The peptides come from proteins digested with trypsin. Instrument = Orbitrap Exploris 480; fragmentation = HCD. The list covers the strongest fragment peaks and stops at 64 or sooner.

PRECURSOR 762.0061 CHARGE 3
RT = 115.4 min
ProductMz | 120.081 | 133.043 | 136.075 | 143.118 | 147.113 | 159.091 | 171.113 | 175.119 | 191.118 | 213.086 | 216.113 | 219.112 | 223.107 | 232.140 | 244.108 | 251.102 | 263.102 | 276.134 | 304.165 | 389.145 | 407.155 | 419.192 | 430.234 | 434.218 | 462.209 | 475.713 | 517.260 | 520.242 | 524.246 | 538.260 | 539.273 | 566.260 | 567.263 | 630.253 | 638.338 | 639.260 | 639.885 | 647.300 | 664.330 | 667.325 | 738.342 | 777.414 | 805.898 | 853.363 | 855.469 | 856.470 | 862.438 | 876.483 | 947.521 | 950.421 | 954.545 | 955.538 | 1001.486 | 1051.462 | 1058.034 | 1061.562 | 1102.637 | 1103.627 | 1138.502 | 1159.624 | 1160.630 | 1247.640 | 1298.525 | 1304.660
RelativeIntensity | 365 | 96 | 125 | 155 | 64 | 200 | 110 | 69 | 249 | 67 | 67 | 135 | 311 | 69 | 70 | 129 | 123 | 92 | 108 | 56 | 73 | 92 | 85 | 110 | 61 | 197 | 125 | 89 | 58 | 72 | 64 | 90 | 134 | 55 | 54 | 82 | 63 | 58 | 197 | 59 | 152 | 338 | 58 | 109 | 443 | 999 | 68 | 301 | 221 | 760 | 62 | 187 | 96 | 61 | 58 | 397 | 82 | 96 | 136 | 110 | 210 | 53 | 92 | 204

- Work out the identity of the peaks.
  [(120.081, "imm. F"), (133.043, "imm. C(cam)"), (136.075, "imm. Y"), (175.119, "y1"), (223.107, "a2"), (251.102, "b2"), (407.155, "b4-H2O"), (475.713, "y8++"), (520.242, "b5-H2O"), (524.246, "y4"), (738.342, "y6"), (853.363, "y7"), (950.421, "y8"), (1051.462, "y9"), (1138.502, "y10"), (1298.525, "y11")]

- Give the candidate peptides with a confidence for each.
    SYSSIFSTLC(+57.02)STPDVDDAYR (prob. 0.99)

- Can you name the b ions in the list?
  b2.

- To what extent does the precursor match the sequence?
  m/z calculated: 762.0073. Resulting error: -1.6 ppm.

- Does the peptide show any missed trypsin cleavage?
  Zero.